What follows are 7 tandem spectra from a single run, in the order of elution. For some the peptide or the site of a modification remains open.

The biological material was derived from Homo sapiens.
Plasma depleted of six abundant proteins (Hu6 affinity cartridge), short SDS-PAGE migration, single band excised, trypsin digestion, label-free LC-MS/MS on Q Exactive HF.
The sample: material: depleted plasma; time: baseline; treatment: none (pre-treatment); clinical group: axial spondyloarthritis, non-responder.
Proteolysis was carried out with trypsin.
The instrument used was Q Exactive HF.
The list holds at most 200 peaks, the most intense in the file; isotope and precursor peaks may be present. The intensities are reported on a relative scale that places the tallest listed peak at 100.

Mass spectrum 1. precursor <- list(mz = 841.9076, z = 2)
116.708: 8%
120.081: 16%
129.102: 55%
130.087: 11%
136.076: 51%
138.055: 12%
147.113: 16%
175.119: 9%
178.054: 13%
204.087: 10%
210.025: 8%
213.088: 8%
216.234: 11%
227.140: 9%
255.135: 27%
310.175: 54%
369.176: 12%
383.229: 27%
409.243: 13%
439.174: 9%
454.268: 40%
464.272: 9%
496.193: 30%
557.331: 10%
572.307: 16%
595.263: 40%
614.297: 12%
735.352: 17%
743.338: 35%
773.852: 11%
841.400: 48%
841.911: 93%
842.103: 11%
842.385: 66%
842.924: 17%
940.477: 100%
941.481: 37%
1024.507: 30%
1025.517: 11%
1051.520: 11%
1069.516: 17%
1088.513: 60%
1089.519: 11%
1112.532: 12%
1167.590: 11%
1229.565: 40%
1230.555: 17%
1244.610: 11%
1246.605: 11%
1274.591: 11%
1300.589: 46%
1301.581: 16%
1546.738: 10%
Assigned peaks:
147.113,y1
310.175,y2
409.243,y3
572.307,y4
940.477,y8
1069.516,y9
1229.565,y10
1300.589,y11
255.135,b2
383.229,b3
454.268,b4
614.297,b5
743.338,b6
1274.591,b11
129.102,y1-18
130.087,y1-17
1051.520,y9-18
227.140,a2
841.911,prec^2
369.176,int PGVD
136.076,imm Y
941.481,y8 isotope
1301.581,y11 isotope
Assignment: [Delta:H(2)C(2)]-LDKAC[Carbamidomethyl]EPGVDYVYK
ID confidence: probable, 90%
Explained intensity: 58%
Backbone bonds with an ion: 9 of 13
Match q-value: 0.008

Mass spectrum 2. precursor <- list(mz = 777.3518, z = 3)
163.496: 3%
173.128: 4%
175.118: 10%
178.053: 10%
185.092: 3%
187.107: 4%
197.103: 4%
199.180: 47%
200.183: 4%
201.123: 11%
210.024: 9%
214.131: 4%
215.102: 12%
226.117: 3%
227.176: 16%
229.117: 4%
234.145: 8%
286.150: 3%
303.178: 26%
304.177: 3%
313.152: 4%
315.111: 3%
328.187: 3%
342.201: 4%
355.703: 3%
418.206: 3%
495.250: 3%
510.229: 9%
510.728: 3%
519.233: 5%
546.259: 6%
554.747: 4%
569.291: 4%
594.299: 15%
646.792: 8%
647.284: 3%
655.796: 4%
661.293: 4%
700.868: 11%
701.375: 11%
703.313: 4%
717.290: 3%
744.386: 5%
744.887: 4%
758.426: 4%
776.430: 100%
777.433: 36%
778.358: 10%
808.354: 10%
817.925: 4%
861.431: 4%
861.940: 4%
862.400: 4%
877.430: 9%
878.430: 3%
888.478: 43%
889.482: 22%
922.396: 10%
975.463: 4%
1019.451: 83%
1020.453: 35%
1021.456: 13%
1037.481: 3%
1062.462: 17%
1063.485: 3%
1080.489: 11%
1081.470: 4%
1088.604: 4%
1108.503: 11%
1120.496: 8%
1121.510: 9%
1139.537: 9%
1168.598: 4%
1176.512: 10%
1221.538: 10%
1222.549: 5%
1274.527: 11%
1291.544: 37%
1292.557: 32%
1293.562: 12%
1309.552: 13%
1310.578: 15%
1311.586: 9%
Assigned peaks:
175.118,y1
303.178,y2
418.206,y3
546.259,y4
661.293,y5
808.354,y6
922.396,y7
1019.451,y8
510.229,y8^2
1120.496,y9
1221.538,y10
646.792,y11^2
214.131,b2
594.299,b6
877.430,b8
1037.481,b9
519.233,b9^2
1108.503,b10
554.747,b10^2
1310.578,b12
655.796,b12^2
286.150,y2-17
197.103,b2-17
647.284,b12-17^2
313.152,int TPN
510.728,y8^2 isotope
878.430,b8 isotope
1020.453,y8 isotope
1021.456,y8 2nd isotope
1121.510,y9 isotope
1222.549,y10 isotope
1311.586,b12 isotope
Assignment: GRPGPQ[Deamidated]PWC[Carbamidomethyl]ATTPNFDQDQR via the M+1 peak
ID confidence: probable, 90%
Explained intensity: 37%
Backbone bonds with an ion: 14 of 19
From protein: Coagulation factor XII (F12, P00748)

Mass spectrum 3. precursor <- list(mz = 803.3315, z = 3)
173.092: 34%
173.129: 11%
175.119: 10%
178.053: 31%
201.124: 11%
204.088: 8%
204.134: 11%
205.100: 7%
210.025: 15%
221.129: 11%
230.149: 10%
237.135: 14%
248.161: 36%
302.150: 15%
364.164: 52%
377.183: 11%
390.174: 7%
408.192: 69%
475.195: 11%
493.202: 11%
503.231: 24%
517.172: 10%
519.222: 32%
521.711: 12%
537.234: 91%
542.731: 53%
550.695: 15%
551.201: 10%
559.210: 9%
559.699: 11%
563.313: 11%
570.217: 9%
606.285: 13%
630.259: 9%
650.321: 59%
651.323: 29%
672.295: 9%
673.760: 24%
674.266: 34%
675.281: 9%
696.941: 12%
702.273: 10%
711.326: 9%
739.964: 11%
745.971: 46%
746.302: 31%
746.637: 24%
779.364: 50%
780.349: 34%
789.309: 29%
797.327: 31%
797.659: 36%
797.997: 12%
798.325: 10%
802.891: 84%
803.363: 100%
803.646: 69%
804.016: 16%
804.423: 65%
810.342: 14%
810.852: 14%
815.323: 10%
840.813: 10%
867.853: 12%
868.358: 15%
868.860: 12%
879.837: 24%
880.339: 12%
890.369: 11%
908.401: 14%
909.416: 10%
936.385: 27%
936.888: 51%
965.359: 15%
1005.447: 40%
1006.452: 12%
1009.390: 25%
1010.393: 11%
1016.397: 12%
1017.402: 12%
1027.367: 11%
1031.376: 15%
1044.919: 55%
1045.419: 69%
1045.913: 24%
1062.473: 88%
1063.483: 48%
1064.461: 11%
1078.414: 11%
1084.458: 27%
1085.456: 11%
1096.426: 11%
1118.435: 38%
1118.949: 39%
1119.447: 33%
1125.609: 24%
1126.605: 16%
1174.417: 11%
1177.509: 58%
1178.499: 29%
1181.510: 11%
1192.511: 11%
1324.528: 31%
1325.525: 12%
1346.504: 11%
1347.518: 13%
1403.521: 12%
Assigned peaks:
248.161,y2
408.192,y3
537.234,y4
650.321,y5
779.364,y6
908.401,y7
1005.447,y8
503.231,y8^2
1062.473,y9
810.342,y14^2
867.853,y15^2
1016.397,y17^2
1044.919,y18^2
1118.435,y19^2
745.971,y19^3
173.092,b2
377.183,b4
674.266,b6
789.309,b7
1009.390,b9
1096.426,b10
1346.504,b12
673.760,b12^2
1403.521,b13
702.273,b13^2
815.323,b15^2
879.837,b16^2
936.385,b17^2
230.149,y2-18
390.174,y3-18
519.222,y4-18
302.150,b3-18
1078.414,b10-18
797.327,prec-18^3
173.129,int SL-28
201.124,int SL
651.323,y5 isotope
746.302,y19^3 isotope
746.637,y19^3 2nd isotope
797.659,prec-18^3 isotope
797.997,prec-18^3 2nd isotope
798.325,prec-18^3 3rd isotope
868.358,y15^2 isotope
868.860,y15^2 2nd isotope
880.339,b16^2 isotope
936.888,b17^2 isotope
1006.452,y8 isotope
1010.393,b9 isotope
1045.419,y18^2 isotope
1045.913,y18^2 2nd isotope
1063.483,y9 isotope
1347.518,b12 isotope
Assignment: ATFGC[Carbamidomethyl]HDGYSLDGPEEIEC[Carbamidomethyl]TK + a sodium ion in place of a proton (+21.982 Da) (site open)
ID confidence: probable, 90%
From protein: Beta-2-glycoprotein 1 (APOH, P02749)

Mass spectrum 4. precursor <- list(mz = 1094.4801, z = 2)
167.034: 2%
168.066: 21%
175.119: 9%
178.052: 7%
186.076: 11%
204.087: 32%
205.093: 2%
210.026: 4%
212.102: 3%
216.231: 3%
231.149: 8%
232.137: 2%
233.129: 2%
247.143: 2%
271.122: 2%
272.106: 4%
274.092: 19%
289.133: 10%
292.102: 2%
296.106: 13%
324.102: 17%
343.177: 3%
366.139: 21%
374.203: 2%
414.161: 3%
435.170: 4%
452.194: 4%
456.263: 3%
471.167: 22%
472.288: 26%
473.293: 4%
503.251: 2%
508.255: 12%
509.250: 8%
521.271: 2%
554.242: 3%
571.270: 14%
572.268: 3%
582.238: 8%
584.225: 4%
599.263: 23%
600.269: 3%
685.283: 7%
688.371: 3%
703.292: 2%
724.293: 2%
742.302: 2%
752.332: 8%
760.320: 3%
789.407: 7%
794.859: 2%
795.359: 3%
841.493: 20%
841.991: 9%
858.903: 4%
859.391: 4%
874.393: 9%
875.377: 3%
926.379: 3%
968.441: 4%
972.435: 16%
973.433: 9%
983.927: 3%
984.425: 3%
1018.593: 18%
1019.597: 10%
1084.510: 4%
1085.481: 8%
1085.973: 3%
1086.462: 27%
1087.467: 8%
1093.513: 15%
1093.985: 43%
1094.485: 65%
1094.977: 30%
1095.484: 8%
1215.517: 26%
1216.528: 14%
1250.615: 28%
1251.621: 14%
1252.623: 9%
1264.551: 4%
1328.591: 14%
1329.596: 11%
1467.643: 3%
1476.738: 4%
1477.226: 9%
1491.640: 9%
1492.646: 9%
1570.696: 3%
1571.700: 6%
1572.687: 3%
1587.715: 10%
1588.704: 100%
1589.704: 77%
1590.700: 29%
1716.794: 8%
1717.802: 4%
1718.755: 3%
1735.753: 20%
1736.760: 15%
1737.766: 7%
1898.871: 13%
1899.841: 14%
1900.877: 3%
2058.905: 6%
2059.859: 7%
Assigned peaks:
175.119,y1
232.137,y2
509.250,y4
752.332,y6
972.435,y8
1086.462,y9
1215.517,y10
1328.591,y11
1491.640,y12
1588.704,y13
794.859,y13^2
1735.753,y14
1898.871,y15
2058.905,y16
289.133,b2
452.194,b3
599.263,b4
859.391,b6
1570.696,y13-18
1571.700,y13-17
1718.755,y14-17
271.122,b2-18
272.106,b2-17
435.170,b3-17
582.238,b4-17
571.270,a4
1085.481,prec-17^2
1093.985,prec^2
296.106,int C[Carbamidomethyl]Y-28
324.102,int C[Carbamidomethyl]Y
471.167,int C[Carbamidomethyl]YF
503.251,int PYLE
572.268,a4 isotope
600.269,b4 isotope
795.359,y13^2 isotope
973.433,y8 isotope
1087.467,y9 isotope
1094.485,prec^2 isotope
1094.977,prec^2 2nd isotope
1095.484,prec^2 3rd isotope
1216.528,y10 isotope
1329.596,y11 isotope
1492.646,y12 isotope
1589.704,y13 isotope
1590.700,y13 2nd isotope
1736.760,y14 isotope
1737.766,y14 2nd isotope
Assignment: KC[Carbamidomethyl]YFPYLENGYN[Deamidated]QNYGR via the M+1 peak
ID confidence: probable, 85%
Explained intensity: 62%
Backbone bonds with an ion: 13 of 16

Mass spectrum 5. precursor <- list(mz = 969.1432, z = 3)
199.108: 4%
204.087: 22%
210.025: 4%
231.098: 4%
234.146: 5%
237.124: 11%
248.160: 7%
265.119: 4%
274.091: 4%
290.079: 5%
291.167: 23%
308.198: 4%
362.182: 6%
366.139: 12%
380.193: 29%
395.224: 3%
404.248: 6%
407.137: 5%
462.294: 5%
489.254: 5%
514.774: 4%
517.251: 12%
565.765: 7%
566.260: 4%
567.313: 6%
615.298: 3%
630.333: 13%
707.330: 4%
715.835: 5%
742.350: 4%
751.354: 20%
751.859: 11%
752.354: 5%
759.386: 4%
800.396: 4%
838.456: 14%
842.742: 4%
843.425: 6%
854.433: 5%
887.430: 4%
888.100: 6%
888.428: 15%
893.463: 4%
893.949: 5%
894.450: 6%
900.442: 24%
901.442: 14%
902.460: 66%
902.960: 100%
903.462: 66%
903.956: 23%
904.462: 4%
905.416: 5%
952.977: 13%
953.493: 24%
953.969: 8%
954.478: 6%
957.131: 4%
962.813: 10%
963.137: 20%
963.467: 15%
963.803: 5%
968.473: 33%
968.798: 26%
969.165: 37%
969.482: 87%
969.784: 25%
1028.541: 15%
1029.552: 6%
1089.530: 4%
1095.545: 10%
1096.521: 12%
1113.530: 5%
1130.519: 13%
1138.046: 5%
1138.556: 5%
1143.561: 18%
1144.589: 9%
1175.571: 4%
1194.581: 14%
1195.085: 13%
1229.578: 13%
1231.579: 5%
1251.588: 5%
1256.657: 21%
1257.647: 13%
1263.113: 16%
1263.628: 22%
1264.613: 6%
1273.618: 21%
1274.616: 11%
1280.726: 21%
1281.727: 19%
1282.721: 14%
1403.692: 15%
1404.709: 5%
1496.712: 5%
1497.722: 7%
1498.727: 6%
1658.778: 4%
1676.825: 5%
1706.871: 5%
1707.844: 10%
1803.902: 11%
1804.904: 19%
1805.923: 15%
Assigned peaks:
234.146,y2
291.167,y3
404.248,y4
567.313,y5
843.425,y7
900.442,y8
1028.541,y9
514.774,y9^2
1143.561,y10
1256.657,y11
1138.046,y20^2
1194.581,y21^2
1263.113,y22^2
888.100,y23^3
380.193,b3
517.251,b4
630.333,b5
759.386,b6
888.428,b7
1130.519,b9
565.765,b9^2
1229.578,b10
615.298,b10^2
715.835,b12^2
751.354,b13^2
362.182,b3-18
742.350,b6-17
707.330,b12-17^2
489.254,a4
962.813,prec-18^3
963.137,prec-17^3
751.859,b13^2 isotope
752.354,b13^2 2nd isotope
901.442,y8 isotope
963.467,prec-17^3 isotope
963.803,prec-17^3 2nd isotope
1029.552,y9 isotope
1138.556,y20^2 isotope
1195.085,y21^2 isotope
Assignment: ELHHLQ[Deamidated]EQNVSNAFLDKGEFYIGSK via the M+1 peak
ID confidence: probable, 90%
Explained intensity: 31%
Backbone bonds with an ion: 19 of 24
From protein: Ceruloplasmin (CP, P00450)

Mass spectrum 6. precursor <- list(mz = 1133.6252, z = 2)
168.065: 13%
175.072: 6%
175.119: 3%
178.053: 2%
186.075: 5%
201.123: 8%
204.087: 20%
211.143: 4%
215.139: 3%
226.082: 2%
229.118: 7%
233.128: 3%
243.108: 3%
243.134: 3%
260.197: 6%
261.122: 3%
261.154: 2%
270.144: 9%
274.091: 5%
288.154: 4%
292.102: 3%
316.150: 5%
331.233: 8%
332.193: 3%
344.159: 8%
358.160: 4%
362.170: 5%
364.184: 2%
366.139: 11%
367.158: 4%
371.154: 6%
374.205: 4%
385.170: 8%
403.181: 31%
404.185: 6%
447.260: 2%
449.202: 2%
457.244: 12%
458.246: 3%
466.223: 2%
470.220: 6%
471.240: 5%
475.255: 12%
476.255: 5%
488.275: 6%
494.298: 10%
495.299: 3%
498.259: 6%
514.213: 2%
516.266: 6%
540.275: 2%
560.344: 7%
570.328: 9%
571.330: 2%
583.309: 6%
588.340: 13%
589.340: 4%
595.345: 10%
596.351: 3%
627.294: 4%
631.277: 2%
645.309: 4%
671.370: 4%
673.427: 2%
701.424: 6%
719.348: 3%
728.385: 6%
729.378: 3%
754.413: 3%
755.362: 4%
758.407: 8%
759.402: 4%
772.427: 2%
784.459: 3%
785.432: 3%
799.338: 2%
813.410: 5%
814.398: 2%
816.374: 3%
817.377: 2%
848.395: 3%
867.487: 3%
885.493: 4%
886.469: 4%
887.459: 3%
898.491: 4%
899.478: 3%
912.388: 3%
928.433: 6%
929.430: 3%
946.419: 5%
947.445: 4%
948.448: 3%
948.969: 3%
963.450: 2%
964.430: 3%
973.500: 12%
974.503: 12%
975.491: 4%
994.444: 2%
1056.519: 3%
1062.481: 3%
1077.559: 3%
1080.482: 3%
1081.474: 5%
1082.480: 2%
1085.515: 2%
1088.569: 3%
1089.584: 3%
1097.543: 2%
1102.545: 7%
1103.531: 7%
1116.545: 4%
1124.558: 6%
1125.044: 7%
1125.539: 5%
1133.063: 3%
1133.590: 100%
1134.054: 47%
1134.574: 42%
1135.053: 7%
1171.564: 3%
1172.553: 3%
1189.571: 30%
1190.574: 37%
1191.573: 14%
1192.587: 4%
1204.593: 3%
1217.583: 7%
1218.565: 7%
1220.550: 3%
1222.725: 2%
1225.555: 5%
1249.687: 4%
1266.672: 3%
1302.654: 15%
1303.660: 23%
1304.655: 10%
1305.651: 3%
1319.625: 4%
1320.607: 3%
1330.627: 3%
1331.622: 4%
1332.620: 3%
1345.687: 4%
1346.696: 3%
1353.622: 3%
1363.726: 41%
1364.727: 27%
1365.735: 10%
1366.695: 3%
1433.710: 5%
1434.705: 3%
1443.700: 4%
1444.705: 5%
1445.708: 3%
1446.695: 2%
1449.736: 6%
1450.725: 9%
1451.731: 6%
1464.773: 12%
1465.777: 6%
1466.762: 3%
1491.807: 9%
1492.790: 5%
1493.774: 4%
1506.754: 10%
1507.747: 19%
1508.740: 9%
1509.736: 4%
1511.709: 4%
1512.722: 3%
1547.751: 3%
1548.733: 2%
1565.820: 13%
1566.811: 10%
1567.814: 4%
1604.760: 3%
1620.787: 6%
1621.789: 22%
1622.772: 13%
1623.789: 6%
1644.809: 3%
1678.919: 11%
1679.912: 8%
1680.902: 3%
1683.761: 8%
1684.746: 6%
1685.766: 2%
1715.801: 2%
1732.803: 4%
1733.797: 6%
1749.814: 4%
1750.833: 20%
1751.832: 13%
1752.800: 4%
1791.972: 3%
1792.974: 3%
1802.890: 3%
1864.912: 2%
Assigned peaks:
813.410,y6
928.433,y7
1266.672,y10
1363.726,y11
1464.773,y12
1565.820,y13
1678.919,y14
1791.972,y15
211.143,b2
374.205,b3
475.255,b4
588.340,b5
701.424,b6
449.202,y3-17
457.244,b4-18
570.328,b5-18
784.459,b7-18
447.260,a4
560.344,a5
673.427,a6
458.246,b4-18 isotope
476.255,b4 isotope
571.330,b5-18 isotope
589.340,b5 isotope
929.430,y7 isotope
1364.727,y11 isotope
1365.735,y11 2nd isotope
1465.777,y12 isotope
1566.811,y13 isotope
1567.814,y13 2nd isotope
1679.912,y14 isotope
1680.902,y14 2nd isotope
1792.974,y15 isotope
Assignment: LPYTIITTPPLKDFSLW[Trp->Kynurenin]EK
ID confidence: possible, 60%

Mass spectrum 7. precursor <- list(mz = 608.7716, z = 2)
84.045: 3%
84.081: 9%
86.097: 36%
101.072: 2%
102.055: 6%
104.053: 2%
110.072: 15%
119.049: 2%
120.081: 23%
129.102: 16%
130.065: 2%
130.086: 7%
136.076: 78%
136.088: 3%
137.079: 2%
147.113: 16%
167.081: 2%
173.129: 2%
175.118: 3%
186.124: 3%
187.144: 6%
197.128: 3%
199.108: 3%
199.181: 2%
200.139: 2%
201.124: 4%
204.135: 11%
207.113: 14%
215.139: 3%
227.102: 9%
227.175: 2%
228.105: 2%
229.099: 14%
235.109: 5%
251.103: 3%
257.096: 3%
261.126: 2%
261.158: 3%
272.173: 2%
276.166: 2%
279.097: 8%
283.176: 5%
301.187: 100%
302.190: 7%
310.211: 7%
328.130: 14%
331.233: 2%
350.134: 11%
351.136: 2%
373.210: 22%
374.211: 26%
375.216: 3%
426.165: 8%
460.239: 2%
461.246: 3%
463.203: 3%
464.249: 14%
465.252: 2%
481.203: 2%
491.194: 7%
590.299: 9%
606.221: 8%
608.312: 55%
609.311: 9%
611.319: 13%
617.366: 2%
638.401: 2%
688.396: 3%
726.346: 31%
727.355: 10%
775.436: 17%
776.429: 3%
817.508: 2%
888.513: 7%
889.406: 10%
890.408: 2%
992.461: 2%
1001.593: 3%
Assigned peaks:
147.113,y1
204.135,y2
301.187,y3
464.249,y4
611.319,y5
726.346,y6
889.406,y7
257.096,b2
328.130,b3
491.194,b4
606.221,b5
129.102,y1-18
130.086,y1-17
186.124,y2-18
283.176,y3-18
229.099,a2
463.203,a4
207.113,int AY-28
235.109,int AY
251.103,int YD-28
279.097,int YD
350.134,int AYD
426.165,int YDF
84.081,imm K-17
86.097,imm L/I
120.081,imm F
136.076,imm Y
137.079,imm Y isotope
302.190,y3 isotope
351.136,int AYD isotope
465.252,y4 isotope
727.355,y6 isotope
890.408,y7 isotope
Assignment: C[Pyro-carbamidomethyl]LAYDFYPGK
ID confidence: likely, 75%